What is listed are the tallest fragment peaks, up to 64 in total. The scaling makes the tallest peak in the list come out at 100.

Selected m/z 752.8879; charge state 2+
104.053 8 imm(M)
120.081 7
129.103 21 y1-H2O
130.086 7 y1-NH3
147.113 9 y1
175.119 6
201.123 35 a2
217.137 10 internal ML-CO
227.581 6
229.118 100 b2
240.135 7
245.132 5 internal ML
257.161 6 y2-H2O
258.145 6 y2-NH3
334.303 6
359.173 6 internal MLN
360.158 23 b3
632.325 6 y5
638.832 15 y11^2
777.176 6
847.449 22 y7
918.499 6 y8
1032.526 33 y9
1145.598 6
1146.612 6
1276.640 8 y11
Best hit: VEMLNASKEDLQK
How sure: 99%
Mods: none | Molecular formula: C63H109N17O23S | Monoisotopic mass: 1503.7603 Da | Error: +0.6 ppm | Explained intensity: 87% | From protein: Type VI secretion protein (MXAN_4808, Q1D304) | Protein positions: 116-128 | Protein's organism: Myxococcus xanthus | Precursor neutral mass: 1503.761 Da

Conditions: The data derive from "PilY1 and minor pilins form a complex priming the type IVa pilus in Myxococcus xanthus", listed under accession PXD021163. Source organism: Myxococcus xanthus DK 1622. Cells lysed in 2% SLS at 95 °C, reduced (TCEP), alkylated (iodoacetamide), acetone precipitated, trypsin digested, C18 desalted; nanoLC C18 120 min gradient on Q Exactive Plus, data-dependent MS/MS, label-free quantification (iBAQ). Conditions of this sample: strain: DK1622 derivative. Cleavage enzyme: trypsin.